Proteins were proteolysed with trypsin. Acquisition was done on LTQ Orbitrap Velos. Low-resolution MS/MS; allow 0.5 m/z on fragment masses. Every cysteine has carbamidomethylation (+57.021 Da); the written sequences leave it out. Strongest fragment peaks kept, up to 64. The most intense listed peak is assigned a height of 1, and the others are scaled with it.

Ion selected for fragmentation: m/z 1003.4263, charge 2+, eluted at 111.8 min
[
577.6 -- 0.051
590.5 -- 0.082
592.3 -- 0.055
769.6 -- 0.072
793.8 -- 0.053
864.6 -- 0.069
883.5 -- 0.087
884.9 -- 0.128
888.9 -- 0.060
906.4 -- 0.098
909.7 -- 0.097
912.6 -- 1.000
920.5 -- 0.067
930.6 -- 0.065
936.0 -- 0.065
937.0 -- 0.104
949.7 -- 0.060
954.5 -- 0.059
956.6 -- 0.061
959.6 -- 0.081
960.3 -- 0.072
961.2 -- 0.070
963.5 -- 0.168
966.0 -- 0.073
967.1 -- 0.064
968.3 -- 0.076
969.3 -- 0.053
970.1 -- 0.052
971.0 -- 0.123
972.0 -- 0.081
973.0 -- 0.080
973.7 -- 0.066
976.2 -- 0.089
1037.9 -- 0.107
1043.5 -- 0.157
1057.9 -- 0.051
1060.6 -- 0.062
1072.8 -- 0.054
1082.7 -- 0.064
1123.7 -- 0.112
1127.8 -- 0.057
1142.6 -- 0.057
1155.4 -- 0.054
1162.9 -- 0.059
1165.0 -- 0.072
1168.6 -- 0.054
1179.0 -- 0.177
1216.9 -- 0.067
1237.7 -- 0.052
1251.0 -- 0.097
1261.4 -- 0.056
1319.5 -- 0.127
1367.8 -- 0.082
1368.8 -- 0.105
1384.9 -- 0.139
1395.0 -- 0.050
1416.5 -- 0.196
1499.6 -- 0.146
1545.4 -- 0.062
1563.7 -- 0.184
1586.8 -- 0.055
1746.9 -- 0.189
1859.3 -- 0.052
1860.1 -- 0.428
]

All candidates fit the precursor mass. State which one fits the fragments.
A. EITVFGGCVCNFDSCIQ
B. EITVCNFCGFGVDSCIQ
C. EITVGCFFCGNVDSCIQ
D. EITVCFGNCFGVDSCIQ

EITVFGGCVCNFDSCIQ, choice A.

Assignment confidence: 99%
Ions assigned: 590.5 b_5 | 769.6 y_6 | 864.6 b_8 | 883.5 y_7 | 963.5 b_9 | 1043.5 y_8 | 1123.7 b_10 | 1142.6 y_9 | 1237.7 b_11 | 1367.8 b_12-17 | 1384.9 b_12 | 1416.5 y_12 | 1499.6 b_13 | 1563.7 y_13 | 1586.8 b_14 | 1746.9 b_15 | 1860.1 b_16